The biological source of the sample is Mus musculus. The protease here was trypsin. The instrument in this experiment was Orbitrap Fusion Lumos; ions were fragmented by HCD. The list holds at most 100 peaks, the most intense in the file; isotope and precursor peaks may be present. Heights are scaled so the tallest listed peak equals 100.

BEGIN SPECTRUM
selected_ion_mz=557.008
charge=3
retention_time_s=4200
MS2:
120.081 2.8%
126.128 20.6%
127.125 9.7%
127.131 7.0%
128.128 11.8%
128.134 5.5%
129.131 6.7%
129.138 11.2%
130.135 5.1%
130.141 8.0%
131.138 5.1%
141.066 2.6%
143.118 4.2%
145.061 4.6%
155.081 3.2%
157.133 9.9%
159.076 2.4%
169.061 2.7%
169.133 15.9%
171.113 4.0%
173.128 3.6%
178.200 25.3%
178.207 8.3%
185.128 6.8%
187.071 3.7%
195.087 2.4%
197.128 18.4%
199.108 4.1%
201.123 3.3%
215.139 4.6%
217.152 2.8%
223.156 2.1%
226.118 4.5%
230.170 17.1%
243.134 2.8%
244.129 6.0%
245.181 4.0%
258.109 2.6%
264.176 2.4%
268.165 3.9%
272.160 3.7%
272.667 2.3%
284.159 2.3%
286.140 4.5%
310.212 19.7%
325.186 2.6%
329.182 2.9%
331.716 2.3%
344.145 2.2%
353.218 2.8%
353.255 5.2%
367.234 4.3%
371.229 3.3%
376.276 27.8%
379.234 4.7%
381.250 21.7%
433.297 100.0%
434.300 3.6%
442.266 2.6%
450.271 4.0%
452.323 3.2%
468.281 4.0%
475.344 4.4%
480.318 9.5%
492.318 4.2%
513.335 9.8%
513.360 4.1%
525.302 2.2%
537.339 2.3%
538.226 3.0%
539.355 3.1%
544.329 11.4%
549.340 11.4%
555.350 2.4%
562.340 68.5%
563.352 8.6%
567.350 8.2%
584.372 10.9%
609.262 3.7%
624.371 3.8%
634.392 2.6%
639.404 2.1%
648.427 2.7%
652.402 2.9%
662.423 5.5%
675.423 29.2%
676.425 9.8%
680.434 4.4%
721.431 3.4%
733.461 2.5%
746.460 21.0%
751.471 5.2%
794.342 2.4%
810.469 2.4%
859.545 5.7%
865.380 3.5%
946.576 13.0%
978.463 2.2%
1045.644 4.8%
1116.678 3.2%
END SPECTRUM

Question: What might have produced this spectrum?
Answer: SGVPVLAVSLALEGK[TMT6plex] (0.98)

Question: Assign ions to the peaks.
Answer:
126.13,reporter ion
127.13,reporter ion
127.13,reporter ion
128.13,reporter ion
128.13,reporter ion
129.13,reporter ion
129.14,reporter ion
130.14,reporter ion
130.14,reporter ion
131.14,reporter ion
143.12,int AV-CO
145.06,b2
157.13,int LA-CO
159.08,int EG-CO
169.06,int EG-H2O
169.13,int VP-CO
171.11,int AV
173.13,int SL-CO
185.13,int LA
187.07,int EG
197.13,int VP
201.12,int SL
215.14,int LE-CO
217.15,y2^2
226.12,b3-H2O
230.17,whole tag
243.13,int LE
244.13,b3
272.16,int SLA
272.67,y3-H2O^2
310.21,int PVL
353.22,int GVPV
371.23,int LAVS
376.28,y1
381.25,int PVLA
433.30,y2
434.30,y2 iso1
480.32,int PVLAV
544.33,y3-H2O
562.34,y3
567.35,int PVLAVS
624.37,b7
675.42,y4
676.43,y4 iso1
746.46,y5
810.47,b9
859.55,y6
946.58,y7
1045.64,y8
1116.68,y9

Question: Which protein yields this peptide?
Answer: Programmed cell death protein 4 (Pdcd4, Q61823), residues 198 to 212.

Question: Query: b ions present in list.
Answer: b2, b3, b7 and b9.

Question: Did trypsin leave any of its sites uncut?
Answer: There are none.

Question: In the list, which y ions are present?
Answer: y1, y2, y3, y4, y5, y6, y7, y8 and y9.